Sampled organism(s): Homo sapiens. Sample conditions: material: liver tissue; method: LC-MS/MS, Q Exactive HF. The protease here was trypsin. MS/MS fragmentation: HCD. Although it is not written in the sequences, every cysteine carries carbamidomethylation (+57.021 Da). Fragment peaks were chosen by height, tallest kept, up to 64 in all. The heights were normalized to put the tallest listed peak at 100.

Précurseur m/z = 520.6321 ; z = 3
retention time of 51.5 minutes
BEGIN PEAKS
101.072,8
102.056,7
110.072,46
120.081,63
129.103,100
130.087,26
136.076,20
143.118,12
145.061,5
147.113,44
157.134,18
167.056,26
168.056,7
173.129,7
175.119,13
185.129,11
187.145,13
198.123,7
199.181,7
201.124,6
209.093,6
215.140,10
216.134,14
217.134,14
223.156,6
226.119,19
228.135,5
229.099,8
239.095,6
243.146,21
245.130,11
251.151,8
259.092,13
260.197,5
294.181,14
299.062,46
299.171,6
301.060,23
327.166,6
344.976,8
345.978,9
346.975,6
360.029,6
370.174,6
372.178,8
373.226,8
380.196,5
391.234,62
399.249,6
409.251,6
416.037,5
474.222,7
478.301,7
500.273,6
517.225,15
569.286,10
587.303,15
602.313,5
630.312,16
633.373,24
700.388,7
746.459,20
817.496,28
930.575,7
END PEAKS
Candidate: (carb)-SKEEILAINKPFK
Assignment confidence: 99%
Molecular formula: C71H118N18O21; Theoretical neutral mass: 1558.8719 Da; Backbone bonds with an ion: 8 of 12; Source protein: Cocaine esterase (CES2, O00748); Position in protein: 296-308; Neutral mass: 1558.874 Da
Annotated peaks:
102.056	imm E
120.081	imm F
129.103	y1-18
130.087	y1-17
147.113	y1
294.181	y2
299.171	int AIN
370.174	b3-18
372.178	int EEI
373.226	y3-18
391.234	y3
409.251	y7^2+
500.273	int KEEI
517.225	b4
602.313	a5
630.312	b5
633.373	y5
746.459	y6
817.496	y7
930.575	y8